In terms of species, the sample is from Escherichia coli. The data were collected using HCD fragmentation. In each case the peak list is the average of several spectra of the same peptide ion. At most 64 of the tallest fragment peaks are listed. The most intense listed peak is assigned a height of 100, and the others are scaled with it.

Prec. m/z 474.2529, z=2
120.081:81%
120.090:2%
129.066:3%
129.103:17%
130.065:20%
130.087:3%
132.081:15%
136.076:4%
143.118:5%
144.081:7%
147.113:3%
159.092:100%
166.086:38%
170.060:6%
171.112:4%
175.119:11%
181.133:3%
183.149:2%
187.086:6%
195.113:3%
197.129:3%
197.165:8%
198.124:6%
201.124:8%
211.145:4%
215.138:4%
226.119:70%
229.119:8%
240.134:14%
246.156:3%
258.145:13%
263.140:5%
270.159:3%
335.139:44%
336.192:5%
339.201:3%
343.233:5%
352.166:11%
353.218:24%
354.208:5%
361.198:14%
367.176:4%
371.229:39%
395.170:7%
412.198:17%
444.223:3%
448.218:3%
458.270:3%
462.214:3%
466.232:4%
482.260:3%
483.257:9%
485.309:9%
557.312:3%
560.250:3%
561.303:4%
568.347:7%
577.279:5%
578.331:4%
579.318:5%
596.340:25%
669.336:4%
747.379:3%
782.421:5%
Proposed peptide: KEIPQWF (fairly high)
Modifications: none
Formula: C47H66N10O11
Intensity explained: 63%
Backbone bonds with an ion: 4 of 6
Protein: Leucine--tRNA ligase (leuS, P07813)
Residues: 186-192
Order not shown by the fragments: K1-E2, P4-Q5
Peaks accounted for:
120.08,imm(F)
159.09,imm(W)
166.09,y1
183.15,internal-IP-CO
198.12,internal-PQ-CO
211.15,internal-IP
226.12,internal-PQ
240.13,b2-H2O
258.15,b2
339.20,internal-IPQ
343.23,a3
352.17,y2
353.22,b3-H2O
371.23,b3
412.20,internal-PQW
462.21,y3-H2O
560.25,y4-NH3
568.35,a5
577.28,y4
578.33,b5-H2O
579.32,b5-NH3
596.34,b5
782.42,b6